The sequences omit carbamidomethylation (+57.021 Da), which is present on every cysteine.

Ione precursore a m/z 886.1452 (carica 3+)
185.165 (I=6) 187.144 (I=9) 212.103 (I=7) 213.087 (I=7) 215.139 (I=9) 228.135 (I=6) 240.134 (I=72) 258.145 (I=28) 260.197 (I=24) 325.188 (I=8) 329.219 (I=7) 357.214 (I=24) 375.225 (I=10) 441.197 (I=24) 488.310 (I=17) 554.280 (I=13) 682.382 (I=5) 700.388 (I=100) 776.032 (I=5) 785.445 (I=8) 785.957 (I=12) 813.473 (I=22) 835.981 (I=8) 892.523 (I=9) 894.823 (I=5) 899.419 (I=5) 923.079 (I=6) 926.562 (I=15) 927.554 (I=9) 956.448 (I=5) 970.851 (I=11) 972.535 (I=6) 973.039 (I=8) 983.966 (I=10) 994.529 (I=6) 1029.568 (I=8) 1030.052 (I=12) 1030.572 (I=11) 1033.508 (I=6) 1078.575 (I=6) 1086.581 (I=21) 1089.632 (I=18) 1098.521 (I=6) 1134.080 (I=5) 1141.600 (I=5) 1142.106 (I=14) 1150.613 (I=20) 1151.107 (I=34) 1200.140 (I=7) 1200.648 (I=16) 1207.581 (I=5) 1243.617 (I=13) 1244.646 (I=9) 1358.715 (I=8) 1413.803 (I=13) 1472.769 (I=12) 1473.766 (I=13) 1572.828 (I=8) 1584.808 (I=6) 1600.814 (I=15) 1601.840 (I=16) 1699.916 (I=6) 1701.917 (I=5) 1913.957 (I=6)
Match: (carb)-TLVQNNCLTRPNIYLIPDIDLK - 99%
Modified residues: carbamylation on the N-terminus | Formula: C117H194N32O36S | Mass error: +3.1 ppm | Intensity explained: 72% | Source protein: SWI/SNF complex subunit SMARCC1 (SMARCC1, Q92922) | Location: 158-179 | Order taken from the database: T1-L2, P11-I13, P17-D18, L21-K22
Peaks accounted for:
- y2 +LK, 260.20
- y3 +D, 375.23
- y4 +I, 488.31
- y6 +PD, 700.39
- y7 +I, 813.47
- y8 +L, 926.56
- y9 +Y, 1089.63
- y12 +PNI, 1413.80
- y13 2+ +R, 785.45
- y14 2+ +T, 835.98
- y15 2+ +L, 892.52
- y16 2+ +C, 972.54
- y17 2+ +N, 1029.57
- y18 2+ +N, 1086.58
- y19 2+ +Q, 1150.61
- y20 2+ +V, 1200.14
- b2 +(carb)-TL, 258.15
- b3 +V, 357.21
- b10, 1243.62
- b19 2+, 1141.60
- y6-H2O, 682.38
- y19-NH3 2+, 1142.11
- b2-H2O, 240.13
- a3, 329.22
- int. LT-CO, 187.14
- int. PN, 212.10
- int. PD, 213.09
- int. LT, 215.14
- int. VQ, 228.14
- int. PNI, 325.19
- int. PDID, 441.20
- int. PDIDL, 554.28
- y16 2+ iso1, 973.04
- y19 2+ iso1, 1151.11
- y20 2+ iso1, 1200.65

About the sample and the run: The sample was sourced from Homo sapiens. Sample details: strain: U2OS; treatment: hydroxyurea; time: 24 h; extract: His10-SUMO-2 conjugate purification (denaturing). Proteins were digested with trypsin. Which fragmentation method? HCD.